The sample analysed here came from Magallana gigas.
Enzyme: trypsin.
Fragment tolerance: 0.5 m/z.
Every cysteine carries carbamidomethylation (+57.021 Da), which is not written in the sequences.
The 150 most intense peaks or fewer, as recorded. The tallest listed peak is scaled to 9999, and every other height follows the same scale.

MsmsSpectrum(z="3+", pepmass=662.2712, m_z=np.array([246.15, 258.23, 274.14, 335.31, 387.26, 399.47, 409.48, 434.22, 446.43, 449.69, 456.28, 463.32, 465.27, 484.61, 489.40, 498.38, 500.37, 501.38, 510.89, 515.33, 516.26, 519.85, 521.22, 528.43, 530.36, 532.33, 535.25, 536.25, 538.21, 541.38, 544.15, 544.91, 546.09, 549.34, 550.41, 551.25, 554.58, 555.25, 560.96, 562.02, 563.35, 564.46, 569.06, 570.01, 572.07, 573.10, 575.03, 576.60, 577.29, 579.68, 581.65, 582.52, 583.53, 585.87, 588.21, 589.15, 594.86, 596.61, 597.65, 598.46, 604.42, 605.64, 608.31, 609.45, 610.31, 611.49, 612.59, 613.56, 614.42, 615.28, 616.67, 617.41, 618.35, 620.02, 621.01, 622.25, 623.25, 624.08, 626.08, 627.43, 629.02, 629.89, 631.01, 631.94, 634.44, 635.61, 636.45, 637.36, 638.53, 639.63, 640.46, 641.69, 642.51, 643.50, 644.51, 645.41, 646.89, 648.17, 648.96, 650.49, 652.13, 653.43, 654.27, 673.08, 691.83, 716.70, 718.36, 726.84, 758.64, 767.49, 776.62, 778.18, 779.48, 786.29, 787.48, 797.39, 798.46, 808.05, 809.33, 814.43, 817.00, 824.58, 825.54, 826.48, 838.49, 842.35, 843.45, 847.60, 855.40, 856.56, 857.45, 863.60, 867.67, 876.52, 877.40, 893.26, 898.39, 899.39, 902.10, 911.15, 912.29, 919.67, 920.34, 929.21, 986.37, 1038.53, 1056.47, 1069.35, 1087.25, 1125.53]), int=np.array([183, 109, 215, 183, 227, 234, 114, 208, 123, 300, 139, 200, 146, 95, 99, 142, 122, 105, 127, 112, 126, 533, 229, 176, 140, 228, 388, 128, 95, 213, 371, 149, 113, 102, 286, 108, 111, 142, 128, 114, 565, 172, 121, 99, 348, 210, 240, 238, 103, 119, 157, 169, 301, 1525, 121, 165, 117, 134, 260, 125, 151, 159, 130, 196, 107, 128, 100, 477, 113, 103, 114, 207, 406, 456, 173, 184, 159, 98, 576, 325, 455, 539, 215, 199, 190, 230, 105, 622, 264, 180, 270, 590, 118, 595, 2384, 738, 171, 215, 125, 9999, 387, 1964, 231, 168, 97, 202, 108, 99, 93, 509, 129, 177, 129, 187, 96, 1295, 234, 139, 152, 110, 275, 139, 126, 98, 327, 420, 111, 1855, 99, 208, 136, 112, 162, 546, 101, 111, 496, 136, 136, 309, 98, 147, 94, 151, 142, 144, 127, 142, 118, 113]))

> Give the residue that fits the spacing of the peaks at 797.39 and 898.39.
Gap 101.00: threonine (T), residue mass 101.05.

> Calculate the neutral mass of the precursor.
Neutral mass = 3 × (m/z − 1.00728) = 1983.792 Da.

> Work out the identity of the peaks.
y5 at 550.41 | y6 at 637.36 | y7 at 797.39 | y8 at 898.39 | y16²⁺ at 856.56 | b2 at 274.14 | b3 at 434.22 | b4 at 535.25 | b7 at 842.35 | y5-H2O at 532.33 | y16-H2O²⁺ at 847.60 | b11-H2O²⁺ at 585.87 | b4+i at 536.25 | y5+i at 551.25 | y6+i at 638.53 | y7+i at 798.46 | b7+i at 843.45 | y8+i at 899.39

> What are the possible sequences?
CLCTSGYSGTTCSSQTSK (prob. 99%)

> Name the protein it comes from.
Fibropellin-1 (A0A8W8JHD7), residues 1849 to 1866 (other genes whose proteins hold it: 1).

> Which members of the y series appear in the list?
y5, y6, y7, y8 and y16.

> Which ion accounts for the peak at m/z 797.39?
m/z: 797.39 | Ion: y7 | Description: the last 7 residues (CSSQTSK), charge 1+